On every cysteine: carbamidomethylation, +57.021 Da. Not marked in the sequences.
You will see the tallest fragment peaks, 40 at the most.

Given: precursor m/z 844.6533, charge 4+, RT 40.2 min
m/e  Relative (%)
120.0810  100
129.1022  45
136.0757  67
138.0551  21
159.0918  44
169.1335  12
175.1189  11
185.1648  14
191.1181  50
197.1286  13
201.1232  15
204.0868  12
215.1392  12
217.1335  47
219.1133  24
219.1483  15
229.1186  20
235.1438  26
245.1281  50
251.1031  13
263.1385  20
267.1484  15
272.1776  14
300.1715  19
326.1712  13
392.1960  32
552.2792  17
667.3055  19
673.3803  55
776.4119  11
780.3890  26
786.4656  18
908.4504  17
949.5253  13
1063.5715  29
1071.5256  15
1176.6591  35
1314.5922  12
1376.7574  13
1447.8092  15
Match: YVEQNQNSICNSLLWLVENYQLDNGSFK [fairly confident]
Formula: C149H223N39O49S
Precursor mass error: -1.1 ppm
Matched intensity: 52%
Bonds covered: 7 of 27
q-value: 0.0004
Species: Homo sapiens
Measured neutral mass: 3374.584 Da
Order not shown by the fragments: Y1-V2, E3-V17, E18-N19, N24-K28
Annotation: 120.0810 -> immonium F, 129.1022 -> y1-H2O, 136.0757 -> immonium Y, 159.0918 -> immonium W, 201.1232 -> internal SI, 229.1186 -> internal VE, 235.1438 -> a2, 245.1281 -> b2-H2O, 263.1385 -> b2, 272.1776 -> internal LW-CO, 300.1715 -> internal LW, 552.2792 -> y5, 667.3055 -> y6, 780.3890 -> y7, 908.4504 -> y8, 1071.5256 -> y9, 1314.5922 -> y11

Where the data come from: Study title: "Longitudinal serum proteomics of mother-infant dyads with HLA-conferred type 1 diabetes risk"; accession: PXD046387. The material is from Homo sapiens. The sample: material: serum; clinical group: HLA-conferred type 1 diabetes risk; time: time of delivery. Digested with trypsin. Mass spectrometer: Q Exactive HF. Fragmentation method: HCD.